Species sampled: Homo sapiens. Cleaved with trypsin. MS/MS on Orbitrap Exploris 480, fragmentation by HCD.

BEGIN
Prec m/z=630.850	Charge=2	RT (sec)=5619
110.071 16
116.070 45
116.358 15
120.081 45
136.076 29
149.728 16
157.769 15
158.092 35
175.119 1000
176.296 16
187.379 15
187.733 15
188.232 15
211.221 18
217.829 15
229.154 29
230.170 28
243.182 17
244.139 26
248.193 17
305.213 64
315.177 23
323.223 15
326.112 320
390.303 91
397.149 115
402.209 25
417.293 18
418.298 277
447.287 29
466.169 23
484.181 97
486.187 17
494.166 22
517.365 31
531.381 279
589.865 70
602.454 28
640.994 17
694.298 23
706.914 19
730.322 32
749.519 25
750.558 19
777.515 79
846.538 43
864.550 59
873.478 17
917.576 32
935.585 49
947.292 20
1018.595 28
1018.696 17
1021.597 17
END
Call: (tmtpro)-IIVFSAC(triox)R
Estimated confidence: 90%
Modified residues: a TMTpro tag on the N-terminus and trioxidation on C7
Elemental formula: C49[13C]7H94N12[15N]2O16S
Theoretical neutral mass: 1259.6868 Da
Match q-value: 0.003
Protein match: Rho GTPase-activating protein 1 (ARHGAP1, Q07960)
Position in protein: 85-92
Precursor neutral mass: 1259.685 Da
Peaks accounted for: 120.081 F immonium, 158.092 y1-NH3+, 175.119 y1+, 305.213 whole tag, 326.112 y2+, 390.303 a1+, 397.149 y3+, 418.298 b1+, 466.169 y4-H2O+, 484.181 y4+, 531.381 b2+, 602.454 a3+, 730.322 y6+, 749.519 a4+, 777.515 b4+, 846.538 b5-H2O+, 864.550 b5+, 917.576 b6-H2O+, 935.585 b6+